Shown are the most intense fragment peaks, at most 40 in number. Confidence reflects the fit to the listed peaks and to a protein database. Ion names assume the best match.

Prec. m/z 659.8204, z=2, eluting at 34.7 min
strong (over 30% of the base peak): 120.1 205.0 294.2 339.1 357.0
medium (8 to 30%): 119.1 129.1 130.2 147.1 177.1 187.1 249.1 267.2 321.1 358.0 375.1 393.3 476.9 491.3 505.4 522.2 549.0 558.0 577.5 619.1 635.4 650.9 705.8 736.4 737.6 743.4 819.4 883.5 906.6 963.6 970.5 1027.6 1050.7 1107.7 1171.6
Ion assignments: 147.1 -> y1, 294.2 -> y2, 393.3 -> y3, 522.2 -> y4, 635.4 -> y5, 736.4 -> y6, 883.5 -> y7, 970.5 -> y8, 1027.6 -> y9, 558.0 -> y10++, 1171.6 -> y11, 205.0 -> b2, 129.1 -> y1-H2O, 476.9 -> y8-H2O++, 549.0 -> y10-H2O++, 187.1 -> b2-H2O, 177.1 -> a2, 321.1 -> a4, 505.4 -> y9-H2O++ or y4-NH3, 650.9 -> precursor-H2O++
Top candidate: FGSGSM[Oxidation]TLEVFK - 99%
PTMs: oxidation on M6
Chemical formula: C59H91N13O19S
Precursor error: -0.9 ppm
Backbone bonds with an ion: 11 of 11
Protein: Radical SAM domain protein (Ccel_2353, B8I5F1)
Position in protein: 50-61
Species: Ruminiclostridium cellulolyticum
Precursor neutral mass: 1317.626 Da

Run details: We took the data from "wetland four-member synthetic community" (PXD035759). The sample: organism: Ruminiclostridium cellulolyticum + Desulfovibrio vulgaris + Methanospirillum hungatei + Methanosaeta concilii; strain: H10 + Hildenborough + JF-1 + GP6; material: cells (quad-culture cell pellet); medium: modified VM medium with 10 g/L cellulose. The sample was digested using trypsin. The instrument was LTQ Orbitrap Elite, and the fragmentation method was HCD. Low-resolution MS/MS; allow 0.5 m/z on fragment masses.